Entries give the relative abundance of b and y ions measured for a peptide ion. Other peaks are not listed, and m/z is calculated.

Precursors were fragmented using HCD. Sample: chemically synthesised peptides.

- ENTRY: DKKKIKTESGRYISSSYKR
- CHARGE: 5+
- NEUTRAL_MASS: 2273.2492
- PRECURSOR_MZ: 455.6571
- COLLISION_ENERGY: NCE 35
mz & rel_int & Ion \\
175.119 & 999 & y1 \\
303.214 & 912 & y2 \\
652.341 & 709 & y11(2+) \\
466.277 & 637 & y3 \\
767.386 & 434 & y13(2+) \\
435.230 & 391 & y11(3+) \\
511.927 & 391 & y13(3+) \\
553.309 & 391 & y4 \\
554.625 & 362 & y14(3+) \\
233.642 & 348 & y3(2+) \\
277.158 & 348 & y4(2+) \\
716.863 & 333 & y12(2+) \\
371.253 & 290 & b6(2+) \\
364.190 & 232 & y6(2+) \\
727.373 & 203 & y6 \\
244.129 & 188 & b2 \\
640.341 & 174 & y5 \\
478.244 & 159 & y12(3+) \\
545.646 & 159 & b14(3+) \\
635.018 & 159 & y16(3+) \\
320.674 & 145 & y5(2+) \\
424.586 & 145 & b11(3+) \\
478.940 & 145 & b12(3+) \\
516.635 & 130 & b13(3+) \\
592.320 & 116 & y15(3+) \\
307.205 & 101 & b5(2+) \\
574.656 & 101 & b15(3+) \\
608.825 & 101 & y10(2+) \\
831.434 & 101 & y14(2+) \\
372.224 & 72 & b3 \\
250.663 & 58 & b4(2+) \\
406.219 & 58 & y10(3+) \\
420.732 & 58 & y7(2+) \\
502.264 & 58 & y8(2+) \\
613.403 & 58 & b5 \\
421.777 & 43 & b7(2+) \\
887.976 & 43 & y15(2+) \\
152.111 & 29 & y2(2+) \\
580.315 & 29 & y9(2+) \\
603.667 & 29 & b16(3+) \\
677.716 & 29 & y17(3+) \\
774.449 & 29 & b13(2+) \\
861.481 & 29 & b15(2+) \\
335.178 & 14 & y8(3+) \\
817.965 & 14 & b14(2+) \\

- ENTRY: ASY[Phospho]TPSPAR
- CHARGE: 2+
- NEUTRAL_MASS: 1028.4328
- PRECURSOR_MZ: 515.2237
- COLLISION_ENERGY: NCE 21
mz & rel_int & Ion \\
527.294 & 999 & y5 \\
503.154 & 529 & b4 \\
871.371 & 380 & y7 \\
479.705 & 360 & y8(2+) \\
628.341 & 300 & y6 \\
402.106 & 220 & b3 \\
159.076 & 200 & b2 \\
343.209 & 190 & y3 \\
436.189 & 70 & y7(2+) \\
687.239 & 70 & b6 \\
430.241 & 60 & y4 \\
175.119 & 30 & y1 \\
958.403 & 30 & y8 \\
264.150 & 20 & y5(2+) \\
855.328 & 20 & b8 \\
600.207 & 10 & b5 \\

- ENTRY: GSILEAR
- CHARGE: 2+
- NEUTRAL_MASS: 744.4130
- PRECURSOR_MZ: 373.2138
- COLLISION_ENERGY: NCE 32
mz & rel_int & Ion \\
488.283 & 999 & y4 \\
246.156 & 589 & y2 \\
375.199 & 470 & y3 \\
175.119 & 240 & y1 \\
601.367 & 220 & y5 \\
258.145 & 70 & b3 \\
145.061 & 60 & b2 \\

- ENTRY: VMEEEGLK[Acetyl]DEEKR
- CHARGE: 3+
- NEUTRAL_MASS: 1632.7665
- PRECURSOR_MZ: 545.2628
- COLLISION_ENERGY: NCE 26
mz & rel_int & Ion \\
702.336 & 999 & y11(2+) \\
767.856 & 490 & y12(2+) \\
637.815 & 170 & y10(2+) \\
231.116 & 100 & b2 \\
573.293 & 90 & y9(2+) \\
508.772 & 80 & y8(2+) \\
676.326 & 40 & y5 \\
846.432 & 40 & y6 \\
303.214 & 20 & y2 \\
360.159 & 20 & b3 \\
423.719 & 20 & y6(2+) \\
561.299 & 20 & y4 \\
1016.537 & 20 & y8 \\
175.119 & 10 & y1 \\
1145.580 & 10 & y9 \\